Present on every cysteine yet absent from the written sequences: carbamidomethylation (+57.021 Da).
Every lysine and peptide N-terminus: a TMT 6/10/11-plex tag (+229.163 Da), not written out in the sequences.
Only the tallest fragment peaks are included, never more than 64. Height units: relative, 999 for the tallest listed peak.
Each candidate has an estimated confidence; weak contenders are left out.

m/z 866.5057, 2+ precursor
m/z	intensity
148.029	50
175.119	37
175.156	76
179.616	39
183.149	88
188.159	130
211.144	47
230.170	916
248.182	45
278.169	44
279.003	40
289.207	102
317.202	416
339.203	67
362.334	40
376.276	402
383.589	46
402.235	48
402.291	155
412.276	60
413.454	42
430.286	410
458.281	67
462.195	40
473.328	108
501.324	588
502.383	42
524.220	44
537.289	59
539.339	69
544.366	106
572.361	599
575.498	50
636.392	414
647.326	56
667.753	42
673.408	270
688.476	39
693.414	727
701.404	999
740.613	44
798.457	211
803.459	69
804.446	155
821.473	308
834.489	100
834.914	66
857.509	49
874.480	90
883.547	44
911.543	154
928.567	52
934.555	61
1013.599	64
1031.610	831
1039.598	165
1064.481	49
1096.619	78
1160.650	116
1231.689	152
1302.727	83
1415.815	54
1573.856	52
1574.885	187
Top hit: SLAAEPIQGPYK 0.99
Formula: C74[13C]8H132N16[15N]2O22; Error: -0.2 ppm; Explained intensity: 83%; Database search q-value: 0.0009; Precursor neutral mass: 1730.997 Da; Termini: one end was not made by the enzyme
Peak assignments: 701.404 -> b5, 230.170 -> intact tag, 1031.610 -> y7, 693.414 -> y4, 572.361 -> b4, 501.324 -> b3, 317.202 -> b1, 636.392 -> y3, 430.286 -> b2, 376.276 -> y1, 821.473 -> y5, 673.408 -> a5, 798.457 -> b6, 1039.598 -> b8, 402.291 -> a2, 804.446 -> y5-NH3, 911.543 -> b7, 1231.689 -> y9, 1160.650 -> y8, 473.328 -> a3, 544.366 -> a4, 289.207 -> a1, 183.149 -> int(PI-CO), 1302.727 -> y10, 1096.619 -> b9, 539.339 -> y2, 339.203 -> int(PIQ), 934.555 -> y6, 412.276 -> b2-H2O, 1415.815 -> y11, 857.509 -> p-H2O(2+), 211.144 -> int(PI), 883.547 -> a7

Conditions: Organism(s): Mus musculus. Sample details: strain: C57BL/6J; genotype: wild type. Digestion enzyme: trypsin. Instrument: Orbitrap Fusion Lumos.